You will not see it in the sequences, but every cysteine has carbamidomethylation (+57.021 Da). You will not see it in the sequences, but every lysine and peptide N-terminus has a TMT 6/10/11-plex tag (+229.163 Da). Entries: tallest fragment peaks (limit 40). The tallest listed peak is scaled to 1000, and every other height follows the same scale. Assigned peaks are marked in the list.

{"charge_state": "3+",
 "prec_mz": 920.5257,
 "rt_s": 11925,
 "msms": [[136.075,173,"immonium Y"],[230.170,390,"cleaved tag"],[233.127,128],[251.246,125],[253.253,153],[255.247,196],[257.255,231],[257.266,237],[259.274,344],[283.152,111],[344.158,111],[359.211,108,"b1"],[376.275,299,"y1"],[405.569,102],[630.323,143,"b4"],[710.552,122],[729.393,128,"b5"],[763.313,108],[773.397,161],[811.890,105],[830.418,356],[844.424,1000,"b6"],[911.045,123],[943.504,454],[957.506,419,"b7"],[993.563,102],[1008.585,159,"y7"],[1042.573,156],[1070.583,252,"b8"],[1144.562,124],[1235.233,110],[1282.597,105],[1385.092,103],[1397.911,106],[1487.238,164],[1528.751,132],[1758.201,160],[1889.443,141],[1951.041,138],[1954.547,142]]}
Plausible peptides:
* EVGDVDILVNNAGILYGGELLK | probable
Mods: only the fixed ones
Molecular formula: C119[13C]8H209N27[15N]2O38
Cleavages seen: 8 of 21
Neutral mass: 2758.555 Da
Residues the ladder does not order: V2-D4, V9-L15, Y16-L21

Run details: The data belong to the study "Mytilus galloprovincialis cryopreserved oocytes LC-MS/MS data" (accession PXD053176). The origin of the sample is Mytilus galloprovincialis. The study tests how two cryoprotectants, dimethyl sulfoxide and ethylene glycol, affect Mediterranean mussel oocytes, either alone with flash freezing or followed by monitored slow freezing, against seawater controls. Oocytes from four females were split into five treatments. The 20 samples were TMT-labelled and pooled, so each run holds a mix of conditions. Recorded for this sample: material: oocytes; multiplexed conditions: seawater control, DMSO 1.5 M, ethylene glycol 1.5 M, each cryoprotectant with flash freezing or monitored slow freezing; fraction: 5. Digestion protease: trypsin. MS used: LTQ Orbitrap Elite.